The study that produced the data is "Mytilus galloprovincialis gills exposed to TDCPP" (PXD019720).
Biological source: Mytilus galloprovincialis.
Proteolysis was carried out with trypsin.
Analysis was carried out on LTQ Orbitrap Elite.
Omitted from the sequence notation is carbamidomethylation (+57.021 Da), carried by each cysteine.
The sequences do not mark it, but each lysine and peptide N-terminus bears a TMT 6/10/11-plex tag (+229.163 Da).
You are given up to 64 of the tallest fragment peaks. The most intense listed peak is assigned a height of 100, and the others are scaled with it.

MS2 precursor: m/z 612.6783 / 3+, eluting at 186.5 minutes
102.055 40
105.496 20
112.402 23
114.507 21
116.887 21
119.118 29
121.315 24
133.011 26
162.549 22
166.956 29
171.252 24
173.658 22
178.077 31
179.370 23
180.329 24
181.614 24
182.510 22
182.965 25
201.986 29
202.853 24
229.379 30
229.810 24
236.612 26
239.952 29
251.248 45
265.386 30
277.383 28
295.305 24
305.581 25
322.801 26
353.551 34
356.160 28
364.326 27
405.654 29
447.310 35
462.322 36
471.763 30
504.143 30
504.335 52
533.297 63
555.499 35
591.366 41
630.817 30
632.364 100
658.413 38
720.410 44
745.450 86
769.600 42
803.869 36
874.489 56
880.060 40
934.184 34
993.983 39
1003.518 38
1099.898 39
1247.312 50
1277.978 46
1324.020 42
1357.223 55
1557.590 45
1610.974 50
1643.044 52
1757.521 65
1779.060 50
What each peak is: 447.310: y2 +AK; 504.335: y3 +G; 591.366: y4 +S; 720.410: y5 +E; 533.297: b3 +MTA; 632.364: b4 +V; 745.450: b5 +L; 874.489: b6 +E; 102.055: E immonium
Peptide: MTAVLEELESGAK (prob. 0.99)
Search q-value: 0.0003
Species: Mytilus galloprovincialis
Order not shown by the fragments: M1-A3, E7-L8, A12-K13